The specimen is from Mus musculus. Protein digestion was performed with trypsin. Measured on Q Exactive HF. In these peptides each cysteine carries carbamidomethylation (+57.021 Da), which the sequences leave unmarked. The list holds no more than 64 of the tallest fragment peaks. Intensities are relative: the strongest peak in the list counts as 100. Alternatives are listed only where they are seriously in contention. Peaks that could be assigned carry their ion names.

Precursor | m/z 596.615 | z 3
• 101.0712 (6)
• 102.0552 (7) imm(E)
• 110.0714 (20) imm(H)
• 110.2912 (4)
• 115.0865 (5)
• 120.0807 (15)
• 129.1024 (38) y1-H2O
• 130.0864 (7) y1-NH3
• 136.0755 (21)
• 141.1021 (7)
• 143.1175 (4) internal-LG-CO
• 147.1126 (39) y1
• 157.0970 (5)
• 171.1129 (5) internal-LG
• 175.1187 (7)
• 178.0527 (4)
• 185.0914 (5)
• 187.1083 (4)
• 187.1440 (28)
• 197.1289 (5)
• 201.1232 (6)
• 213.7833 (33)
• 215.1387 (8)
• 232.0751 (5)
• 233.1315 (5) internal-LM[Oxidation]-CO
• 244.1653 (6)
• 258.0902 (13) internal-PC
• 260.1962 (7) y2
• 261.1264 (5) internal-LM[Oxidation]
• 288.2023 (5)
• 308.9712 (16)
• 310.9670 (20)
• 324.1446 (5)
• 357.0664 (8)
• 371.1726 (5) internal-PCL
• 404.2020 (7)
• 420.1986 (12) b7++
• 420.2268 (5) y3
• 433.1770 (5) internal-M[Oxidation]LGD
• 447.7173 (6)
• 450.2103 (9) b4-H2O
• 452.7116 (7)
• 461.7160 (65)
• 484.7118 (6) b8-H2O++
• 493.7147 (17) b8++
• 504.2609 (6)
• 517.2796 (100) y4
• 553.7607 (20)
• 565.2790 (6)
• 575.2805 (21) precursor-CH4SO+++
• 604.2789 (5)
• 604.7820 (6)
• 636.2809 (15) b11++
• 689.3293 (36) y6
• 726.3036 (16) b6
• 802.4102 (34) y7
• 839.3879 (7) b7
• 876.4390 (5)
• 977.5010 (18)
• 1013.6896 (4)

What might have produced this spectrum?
{"DSKHEELM[Oxidation]LGDPCLK": 0.99}

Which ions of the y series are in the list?
y1, y2, y3, y4, y6 and y7.